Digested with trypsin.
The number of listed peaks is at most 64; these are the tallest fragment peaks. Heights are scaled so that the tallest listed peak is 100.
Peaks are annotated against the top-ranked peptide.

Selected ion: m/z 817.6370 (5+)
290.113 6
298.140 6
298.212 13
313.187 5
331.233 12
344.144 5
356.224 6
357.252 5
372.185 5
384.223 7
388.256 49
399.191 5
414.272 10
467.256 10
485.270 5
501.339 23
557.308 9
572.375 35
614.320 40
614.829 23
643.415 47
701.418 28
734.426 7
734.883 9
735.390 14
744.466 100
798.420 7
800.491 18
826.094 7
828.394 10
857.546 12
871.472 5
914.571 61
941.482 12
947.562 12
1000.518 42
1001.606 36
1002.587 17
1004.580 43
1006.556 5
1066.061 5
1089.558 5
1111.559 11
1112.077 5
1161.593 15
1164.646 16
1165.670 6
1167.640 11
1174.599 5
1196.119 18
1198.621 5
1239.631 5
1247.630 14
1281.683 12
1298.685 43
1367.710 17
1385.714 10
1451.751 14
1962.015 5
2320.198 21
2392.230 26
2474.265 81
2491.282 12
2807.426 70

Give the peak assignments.
y3 at 331.233, y4 at 388.256, y5 at 501.339, y6 at 572.375, y7 at 643.415, y8 at 744.466, y9 at 857.546, y10 at 914.571, y11 at 1001.606, y12 at 1164.646, b3 at 298.212, b7 at 734.426, b8 at 871.472, b9 at 1000.518, b10^2 at 557.308, b11^2 at 614.320, b12 at 1298.685, b13 at 1385.714, b18 at 1962.015, b21 at 2320.198, b22^2 at 1196.119, b26 at 2807.426, b12-17 at 1281.683, b13-18 at 1367.710, b14-18^2 at 734.883, b23-18 at 2474.265, b27-18^2 at 1451.751, internal AAIG at 313.187, b14-18^2+i at 735.390

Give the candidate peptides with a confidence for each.
- ALILHADHELNASTFTARVC(cam)VATLSDIYSGITAAIGALK (0.99)

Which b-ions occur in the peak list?
b3, b7, b8, b9, b10, b11, b12, b13, b18, b21, b22 and b26.

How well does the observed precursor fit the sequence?
Since the calculated m/z is 817.6365, the error works out to +0.6 ppm.

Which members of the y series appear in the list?
y3, y4, y5, y6, y7, y8, y9, y10, y11 and y12.

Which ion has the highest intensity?
m/z 744.466 is due to y8, that is, the last 8 residues (TAAIGALK), charge 1+.